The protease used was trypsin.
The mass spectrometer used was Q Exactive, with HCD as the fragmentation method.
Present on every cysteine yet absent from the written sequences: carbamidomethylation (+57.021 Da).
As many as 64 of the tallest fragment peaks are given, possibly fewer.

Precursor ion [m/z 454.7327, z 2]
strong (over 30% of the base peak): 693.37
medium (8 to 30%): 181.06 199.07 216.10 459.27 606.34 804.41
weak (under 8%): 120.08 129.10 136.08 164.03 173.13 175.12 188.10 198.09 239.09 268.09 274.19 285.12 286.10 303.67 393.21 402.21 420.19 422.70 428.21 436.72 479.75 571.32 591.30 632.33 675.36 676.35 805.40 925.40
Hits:
1) SQSFGQVR, 99%
Modifications: none; Theoretical neutral mass: 907.4512 Da; Error: -0.4 ppm; Share of listed intensity explained: 76%; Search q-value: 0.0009; Observed mass: 907.451 Da
Explained peaks: 120.08 (imm(F)); 175.12 (y1); 188.10 (a2); 198.09 (b2-H2O); 199.07 (b2-NH3); 216.10 (b2); 274.19 (y2); 285.12 (b3-H2O); 286.10 (b3-NH3); 303.67 (y5²⁺); 402.21 (y7-H2O²⁺); 420.19 (int QSFG); 459.27 (y4); 606.34 (y5); 675.36 (y6-H2O); 693.37 (y6)